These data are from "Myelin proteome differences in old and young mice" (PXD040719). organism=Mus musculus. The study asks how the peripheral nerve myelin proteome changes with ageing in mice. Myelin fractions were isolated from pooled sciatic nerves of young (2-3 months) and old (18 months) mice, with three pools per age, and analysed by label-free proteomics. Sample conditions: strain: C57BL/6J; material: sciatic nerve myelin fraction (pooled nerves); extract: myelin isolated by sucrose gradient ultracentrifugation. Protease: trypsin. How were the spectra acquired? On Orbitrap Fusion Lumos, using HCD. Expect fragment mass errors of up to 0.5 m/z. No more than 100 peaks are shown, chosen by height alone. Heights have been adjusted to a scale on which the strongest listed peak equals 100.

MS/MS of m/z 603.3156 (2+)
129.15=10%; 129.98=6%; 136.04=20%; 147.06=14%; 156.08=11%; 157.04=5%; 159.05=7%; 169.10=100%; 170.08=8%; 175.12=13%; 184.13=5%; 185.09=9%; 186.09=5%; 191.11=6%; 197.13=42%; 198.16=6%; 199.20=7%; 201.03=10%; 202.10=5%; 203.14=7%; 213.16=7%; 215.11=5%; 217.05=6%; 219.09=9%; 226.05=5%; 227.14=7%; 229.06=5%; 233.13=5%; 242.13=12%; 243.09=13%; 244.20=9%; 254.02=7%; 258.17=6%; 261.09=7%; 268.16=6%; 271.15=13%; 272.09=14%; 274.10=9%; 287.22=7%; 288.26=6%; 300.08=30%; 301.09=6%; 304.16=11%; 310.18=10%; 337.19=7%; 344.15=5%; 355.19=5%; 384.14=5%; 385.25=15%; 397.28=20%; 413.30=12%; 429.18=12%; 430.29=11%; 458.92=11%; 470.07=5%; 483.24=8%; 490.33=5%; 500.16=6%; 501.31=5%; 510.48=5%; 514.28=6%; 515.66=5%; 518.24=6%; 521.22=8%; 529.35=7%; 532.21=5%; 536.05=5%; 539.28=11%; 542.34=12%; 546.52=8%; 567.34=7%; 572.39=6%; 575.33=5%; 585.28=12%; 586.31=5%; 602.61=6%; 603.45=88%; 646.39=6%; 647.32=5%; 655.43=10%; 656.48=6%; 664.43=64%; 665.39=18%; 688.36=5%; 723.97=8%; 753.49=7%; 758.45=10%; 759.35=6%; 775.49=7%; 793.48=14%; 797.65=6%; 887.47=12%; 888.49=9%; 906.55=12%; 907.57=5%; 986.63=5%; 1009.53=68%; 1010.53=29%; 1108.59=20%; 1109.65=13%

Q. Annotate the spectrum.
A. 129.15 y1-H2O+, 136.04 immonium Y, 147.06 y1+, 169.10 a2+, 197.13 b2+, 272.09 a3+, 300.08 b3+, 310.18 y2+, 385.25 a4+, 397.28 y3+, 413.30 b4+, 510.48 y4+, 514.28 a5+, 542.34 b5+, 567.34 y5+, 646.39 y6-H2O+, 664.43 y6+, 665.39 y6+ iso1, 775.49 y7-H2O+, 793.48 y7+, 906.55 y8+, 907.57 y8+ iso1, 1009.53 y9+, 1010.53 y9+ iso1, 1108.59 y10+, 1109.65 y10+ iso1

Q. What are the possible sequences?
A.
- PVCLEPGISYK (0.99)

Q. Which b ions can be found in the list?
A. b2, b3, b4 and b5.